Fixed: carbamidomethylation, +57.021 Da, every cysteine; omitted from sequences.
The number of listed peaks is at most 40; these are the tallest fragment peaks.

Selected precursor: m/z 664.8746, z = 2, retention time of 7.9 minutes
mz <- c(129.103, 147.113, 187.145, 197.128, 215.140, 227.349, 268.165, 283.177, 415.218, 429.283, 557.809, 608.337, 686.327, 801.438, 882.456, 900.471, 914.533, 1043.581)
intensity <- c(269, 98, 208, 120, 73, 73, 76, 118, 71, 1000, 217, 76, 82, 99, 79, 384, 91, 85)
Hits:
* LTAEIEKDPGKK (near certain)
PTMs: none; Elemental formula: C58H101N15O20; Monoisotopic mass: 1327.7347 Da; Precursor error: -0.1 ppm; Share of listed intensity explained: 95%; Backbone bonds with an ion: 7 of 11; Taxon: Myxococcus xanthus; Observed mass: 1327.735 Da; Order taken from the database: E6-D8, P9-K11
Ion assignments: 129.103 is y_1-H2O | 147.113 is y_1 | 187.145 is a_2 | 197.128 is b_2-H2O | 215.140 is b_2 | 268.165 is b_3-H2O | 283.177 is internal PGK | 415.218 is b_4 | 429.283 is y_4 | 557.809 is y_10 2+ | 608.337 is y_11 2+ | 801.438 is y_7 | 882.456 is b_8-H2O | 900.471 is b_8 | 914.533 is y_8 | 1043.581 is y_9

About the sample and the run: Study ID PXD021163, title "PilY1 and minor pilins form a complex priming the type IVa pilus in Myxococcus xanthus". Sample from Myxococcus xanthus DK 1622. Experimental condition: strain: DK1622 derivative. Peptides were produced with trypsin as the protease. The peptides were measured on Q Exactive.